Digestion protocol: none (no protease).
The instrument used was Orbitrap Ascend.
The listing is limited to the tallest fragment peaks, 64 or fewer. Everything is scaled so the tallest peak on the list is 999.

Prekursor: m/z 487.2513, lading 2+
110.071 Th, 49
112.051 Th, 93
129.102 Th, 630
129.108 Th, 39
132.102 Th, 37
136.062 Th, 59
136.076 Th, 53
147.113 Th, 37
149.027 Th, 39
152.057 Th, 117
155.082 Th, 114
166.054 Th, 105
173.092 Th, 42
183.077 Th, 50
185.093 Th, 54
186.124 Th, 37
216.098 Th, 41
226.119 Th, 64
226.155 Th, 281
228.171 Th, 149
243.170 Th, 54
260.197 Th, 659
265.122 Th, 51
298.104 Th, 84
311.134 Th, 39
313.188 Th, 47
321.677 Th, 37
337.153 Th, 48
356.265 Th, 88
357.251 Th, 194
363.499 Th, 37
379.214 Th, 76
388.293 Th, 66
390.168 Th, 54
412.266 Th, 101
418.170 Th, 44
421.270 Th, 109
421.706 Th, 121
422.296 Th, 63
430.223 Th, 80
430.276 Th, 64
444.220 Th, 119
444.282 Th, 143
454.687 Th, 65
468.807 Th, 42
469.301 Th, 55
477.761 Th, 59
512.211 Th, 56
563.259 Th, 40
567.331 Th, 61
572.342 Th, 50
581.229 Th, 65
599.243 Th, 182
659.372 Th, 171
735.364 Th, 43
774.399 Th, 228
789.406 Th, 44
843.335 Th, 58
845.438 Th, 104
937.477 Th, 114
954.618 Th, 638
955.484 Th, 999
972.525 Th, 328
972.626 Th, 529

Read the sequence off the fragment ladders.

The precursor at m/z 487.2513, charge 2+, has a neutral mass of 972.488 Da.

Stepping through the y ions from the C-terminus, beginning from water plus a proton (19.018):
y1 132.102: +113.084 = L/I
y2 260.197: +128.095 = K
y3 357.251: +97.054 = P
y4 444.282: +87.031 = S
y5 572.342: +128.060 = Q
y6 659.372: +87.030 = S
y7 774.399: +115.027 = D
y8 845.438: +71.039 = A
The gap from the last y ion to the whole peptide (MH+) is 128.06, which corresponds to Q

With a calculated mass of 972.488 Da, QADSQSPKL is the matched peptide. Caveat: nothing in these steps tells L from I.

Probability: 0.99
Ions assigned:
mz,ion
132.10,y1
183.08,b2-NH3
243.17,y2-NH3
260.20,y2
298.10,b3-NH3
313.19,int. SPK
321.68,y6-NH3++
357.25,y3
421.71,b8++
444.28,y4
512.21,b5-H2O
572.34,y5
599.24,b6-H2O
659.37,y6
774.40,y7
845.44,y8